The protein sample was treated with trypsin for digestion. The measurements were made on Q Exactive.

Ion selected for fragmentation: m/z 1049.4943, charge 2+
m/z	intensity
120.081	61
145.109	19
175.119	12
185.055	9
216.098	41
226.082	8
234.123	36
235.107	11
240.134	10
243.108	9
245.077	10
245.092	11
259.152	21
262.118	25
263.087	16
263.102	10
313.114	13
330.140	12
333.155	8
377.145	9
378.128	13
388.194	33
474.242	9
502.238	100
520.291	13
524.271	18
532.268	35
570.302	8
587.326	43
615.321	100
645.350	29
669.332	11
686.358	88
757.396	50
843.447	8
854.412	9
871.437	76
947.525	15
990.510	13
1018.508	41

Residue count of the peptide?
Length: 17 residues.

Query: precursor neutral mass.
The neutral mass is 2096.974 Da, from (m/z − 1.00728) × 2.

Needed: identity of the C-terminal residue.
Glutamate, written E.

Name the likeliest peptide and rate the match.
(+144.10)-NENLAANFLLSQNFDDE (99%)

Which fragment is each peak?
b4 = 615.321; b3 = 502.238; b5 = 686.358; b7 = 871.437; imm(F) = 120.081; b6 = 757.396; a4 = 587.326; internal SQ = 216.098; b8 = 1018.508; internal NF-CO = 234.123; b2 = 388.194; internal NF = 262.118; b1 = 259.152; cleaved tag = 145.109; y2 = 263.087; a8 = 990.510; internal FDD = 378.128; internal SQN = 330.140; b5-NH3 = 669.332; internal FD-CO = 235.107; internal FD = 263.102; y2-H2O = 245.077; a3 = 474.242; internal NFD = 377.145; b7-NH3 = 854.412; internal QN = 243.108; a7 = 843.447; internal ANF = 333.155

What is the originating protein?
UV excision repair protein RAD23 homolog A (Rad23a, P54726), residues 347 to 363.

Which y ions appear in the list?
y2.

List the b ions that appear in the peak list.
b1, b2, b3, b4, b5, b6, b7 and b8.